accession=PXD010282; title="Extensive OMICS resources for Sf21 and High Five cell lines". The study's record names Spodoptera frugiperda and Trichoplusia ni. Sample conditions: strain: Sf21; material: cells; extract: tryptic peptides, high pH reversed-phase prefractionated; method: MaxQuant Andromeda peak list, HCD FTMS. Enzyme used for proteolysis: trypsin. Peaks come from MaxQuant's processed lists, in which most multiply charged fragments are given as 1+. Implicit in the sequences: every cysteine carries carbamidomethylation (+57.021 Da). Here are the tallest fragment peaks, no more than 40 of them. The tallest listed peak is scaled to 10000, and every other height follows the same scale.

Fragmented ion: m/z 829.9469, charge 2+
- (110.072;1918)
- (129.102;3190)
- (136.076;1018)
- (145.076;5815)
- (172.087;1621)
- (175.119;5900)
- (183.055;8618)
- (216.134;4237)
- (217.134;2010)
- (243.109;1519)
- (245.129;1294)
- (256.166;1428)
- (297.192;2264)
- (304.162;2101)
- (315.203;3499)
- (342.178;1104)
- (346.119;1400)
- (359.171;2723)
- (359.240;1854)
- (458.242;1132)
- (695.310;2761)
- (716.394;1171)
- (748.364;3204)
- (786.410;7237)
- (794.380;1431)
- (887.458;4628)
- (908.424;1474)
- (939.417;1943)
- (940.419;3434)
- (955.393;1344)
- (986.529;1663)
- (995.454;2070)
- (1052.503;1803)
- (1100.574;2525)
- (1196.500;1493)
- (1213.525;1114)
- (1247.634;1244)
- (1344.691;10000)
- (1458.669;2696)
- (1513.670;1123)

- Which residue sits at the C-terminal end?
  Arginine, R.

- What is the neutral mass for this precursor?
  Take the m/z, subtract 1.00728, multiply what remains by 2, and you get 1657.879 Da.

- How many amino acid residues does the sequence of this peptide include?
  Residue count: 15.

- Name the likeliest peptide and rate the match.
  SKVPFNVTPGSEQIR (prob. 99%)

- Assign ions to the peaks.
  175.119 = y1, 216.134 = b2, 297.192 = b3-H2O, 315.203 = b3, 359.171 = PFN internal, 458.242 = VPFN internal, 786.410 = y7, 887.458 = y8, 986.529 = y9, 1100.574 = y10, 1247.634 = y11, 1344.691 = y12